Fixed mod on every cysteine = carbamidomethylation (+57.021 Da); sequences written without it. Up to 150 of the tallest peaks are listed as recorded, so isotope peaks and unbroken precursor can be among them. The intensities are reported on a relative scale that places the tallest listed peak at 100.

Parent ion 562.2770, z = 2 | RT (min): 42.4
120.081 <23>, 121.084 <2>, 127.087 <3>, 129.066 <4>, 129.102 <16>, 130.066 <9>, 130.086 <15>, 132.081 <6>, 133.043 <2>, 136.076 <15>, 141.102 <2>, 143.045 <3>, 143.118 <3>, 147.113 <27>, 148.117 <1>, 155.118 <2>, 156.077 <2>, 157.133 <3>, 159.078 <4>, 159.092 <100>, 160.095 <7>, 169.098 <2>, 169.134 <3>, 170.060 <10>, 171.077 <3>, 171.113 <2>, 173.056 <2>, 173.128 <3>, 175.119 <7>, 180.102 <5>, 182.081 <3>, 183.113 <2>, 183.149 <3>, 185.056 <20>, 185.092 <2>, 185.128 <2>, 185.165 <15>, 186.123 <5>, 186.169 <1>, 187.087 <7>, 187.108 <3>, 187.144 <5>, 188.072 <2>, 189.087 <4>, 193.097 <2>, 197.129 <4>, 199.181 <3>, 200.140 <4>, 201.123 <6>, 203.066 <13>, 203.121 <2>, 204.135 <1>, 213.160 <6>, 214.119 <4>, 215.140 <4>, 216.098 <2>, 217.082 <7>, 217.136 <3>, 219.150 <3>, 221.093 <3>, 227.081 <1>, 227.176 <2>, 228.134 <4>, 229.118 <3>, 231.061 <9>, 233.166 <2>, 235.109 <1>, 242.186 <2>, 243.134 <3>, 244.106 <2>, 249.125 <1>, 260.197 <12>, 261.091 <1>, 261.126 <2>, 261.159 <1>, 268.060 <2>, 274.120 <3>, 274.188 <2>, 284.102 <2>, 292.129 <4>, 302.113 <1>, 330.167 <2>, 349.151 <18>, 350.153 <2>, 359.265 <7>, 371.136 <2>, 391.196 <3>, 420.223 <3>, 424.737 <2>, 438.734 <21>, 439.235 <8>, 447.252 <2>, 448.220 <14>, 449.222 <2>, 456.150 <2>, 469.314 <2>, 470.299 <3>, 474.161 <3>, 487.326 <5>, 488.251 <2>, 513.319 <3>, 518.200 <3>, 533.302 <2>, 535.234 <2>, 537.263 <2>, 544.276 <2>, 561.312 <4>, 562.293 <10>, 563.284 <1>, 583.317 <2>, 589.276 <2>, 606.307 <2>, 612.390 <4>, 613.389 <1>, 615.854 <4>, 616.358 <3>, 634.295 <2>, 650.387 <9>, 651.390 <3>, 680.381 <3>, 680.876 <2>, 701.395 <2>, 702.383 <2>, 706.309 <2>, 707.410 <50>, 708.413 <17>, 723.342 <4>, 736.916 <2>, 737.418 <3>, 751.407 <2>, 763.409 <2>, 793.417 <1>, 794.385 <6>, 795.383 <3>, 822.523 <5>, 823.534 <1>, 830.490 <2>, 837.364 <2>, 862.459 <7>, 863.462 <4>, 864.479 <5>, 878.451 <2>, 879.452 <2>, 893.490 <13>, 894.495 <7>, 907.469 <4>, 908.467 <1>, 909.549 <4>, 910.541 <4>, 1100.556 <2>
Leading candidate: DDWGYQVIK
Posterior probability: 99%
Modifications: none; Molecular formula: C52H74N12O16; Precursor error: +4.3 ppm; Bonds covered: 7 of 8; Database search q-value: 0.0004; Order not fixed by the main ion series: none
Interpreted peaks: {"129.102": "y1-H2O", "130.086": "y1-NH3", "136.076": "imm Y", "147.113": "y1", "148.117": "y1 iso1", "159.092": "imm W", "160.095": "imm W iso1", "185.165": "internal VI-CO", "186.169": "internal VI-CO iso1", "193.097": "internal GY-CO", "200.140": "internal QV-CO", "203.066": "a2", "213.160": "internal VI", "221.093": "internal GY", "228.134": "internal QV", "231.061": "b2", "242.186": "y2-H2O", "260.197": "y2", "274.120": "internal DW-CO", "292.129": "internal YQ", "302.113": "internal DW", "349.151": "internal GYQ", "350.153": "internal GYQ iso1", "359.265": "y3", "391.196": "internal YQV", "438.734": "y7-NH3++", "439.235": "y7-NH3++ iso1", "447.252": "y7++", "448.220": "internal GYQV", "449.222": "internal GYQV iso1", "456.150": "b4-H2O", "469.314": "y4-H2O", "470.299": "y4-NH3", "474.161": "b4", "487.326": "y4", "535.234": "internal WGYQ", "650.387": "y5", "651.390": "y5 iso1", "707.410": "y6", "708.413": "y6 iso1", "893.490": "y7", "894.495": "y7 iso1"}

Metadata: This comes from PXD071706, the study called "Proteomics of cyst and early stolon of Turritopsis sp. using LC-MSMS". Sample details: organism: Turritopsis sp; material: early stolon; treatment: mechanical injury. Proteolysis: trypsin. The fragmentation method was HCD, and the measurements were made on LTQ Orbitrap.